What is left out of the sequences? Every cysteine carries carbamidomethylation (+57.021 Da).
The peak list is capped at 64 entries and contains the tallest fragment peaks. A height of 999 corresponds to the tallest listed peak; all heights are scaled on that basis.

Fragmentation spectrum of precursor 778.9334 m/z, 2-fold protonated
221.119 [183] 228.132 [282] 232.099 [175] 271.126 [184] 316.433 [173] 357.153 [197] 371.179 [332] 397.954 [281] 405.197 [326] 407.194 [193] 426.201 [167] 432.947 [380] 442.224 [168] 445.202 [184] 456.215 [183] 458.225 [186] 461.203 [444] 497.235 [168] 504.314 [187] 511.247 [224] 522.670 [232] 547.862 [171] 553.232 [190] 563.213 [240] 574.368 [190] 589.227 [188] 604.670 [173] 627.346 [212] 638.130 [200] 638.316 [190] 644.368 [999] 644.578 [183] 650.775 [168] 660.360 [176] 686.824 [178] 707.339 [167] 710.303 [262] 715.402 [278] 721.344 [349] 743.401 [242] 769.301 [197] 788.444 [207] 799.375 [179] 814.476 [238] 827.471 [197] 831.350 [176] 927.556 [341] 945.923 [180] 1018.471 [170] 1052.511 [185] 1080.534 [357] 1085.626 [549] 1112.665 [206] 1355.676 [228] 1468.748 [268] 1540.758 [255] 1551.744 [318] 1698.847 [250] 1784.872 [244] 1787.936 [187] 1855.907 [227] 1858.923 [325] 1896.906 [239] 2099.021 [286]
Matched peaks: 627.346 y6-NH3, 644.368 y6, 715.402 y7, 814.476 y8, 927.556 y9, 1085.626 y11
Proposed peptide: LDATASALVAPSSVVR
Confidence: 90%
Share of listed intensity explained: 17%
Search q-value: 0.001
Source protein: Cobalamin-binding protein (btuF, Q9HQ20)
Location: 264-279
Precursor neutral mass: 1555.852 Da
Order not fixed by the main ion series: L1-A5, S6-A7, P11-R16

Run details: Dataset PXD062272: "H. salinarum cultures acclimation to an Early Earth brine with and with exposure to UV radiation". Sample from Halobacterium salinarum NRC-1. Recorded for this sample: strain: NRC-1; material: cell envelope extract; extract: cell envelope proteins, tryptic digest. The protease here was trypsin. Mass spectrometer: maXis.